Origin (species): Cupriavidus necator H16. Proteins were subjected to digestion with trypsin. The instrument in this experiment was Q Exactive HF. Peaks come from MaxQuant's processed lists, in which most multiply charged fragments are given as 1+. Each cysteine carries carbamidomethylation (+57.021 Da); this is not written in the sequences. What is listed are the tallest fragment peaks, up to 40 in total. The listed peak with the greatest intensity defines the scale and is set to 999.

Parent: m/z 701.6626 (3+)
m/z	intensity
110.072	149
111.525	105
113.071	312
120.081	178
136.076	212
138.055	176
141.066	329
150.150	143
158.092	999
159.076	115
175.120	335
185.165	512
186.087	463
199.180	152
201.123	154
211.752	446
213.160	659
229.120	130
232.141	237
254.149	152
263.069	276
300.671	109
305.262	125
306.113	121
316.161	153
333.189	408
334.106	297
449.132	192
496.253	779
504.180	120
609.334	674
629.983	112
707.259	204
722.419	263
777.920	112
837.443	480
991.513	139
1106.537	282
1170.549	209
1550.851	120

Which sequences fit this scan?
NATDSAM(ox)IIDAM(ox)DLLYTGR
Match confidence: 99%
Alternatives: n/a

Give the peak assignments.
Y immonium = 136.076; internal SA-H2O = 141.066; a2 = 158.092; internal SA = 159.076; y1 = 175.120; b2 = 186.087; internal ID-CO = 201.123; internal ID = 229.120; y2 = 232.141; internal M(ox)D = 263.069; internal SAM(ox) = 306.113; y3-NH3 = 316.161; y3 = 333.189; internal DAM(ox) = 334.106; internal DAM(ox)D = 449.132; y4 = 496.253; y5 = 609.334; b7 = 707.259; y6 = 722.419; y7 = 837.443; y10 = 1170.549

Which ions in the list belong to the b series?
b2 and b7.

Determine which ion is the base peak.
The peak at m/z 158.092 belongs to a2, i.e. the first 2 residues (NA), charge 1+, minus CO.

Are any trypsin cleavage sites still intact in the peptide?
No.

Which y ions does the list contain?
y1, y2, y3, y4, y5, y6, y7 and y10.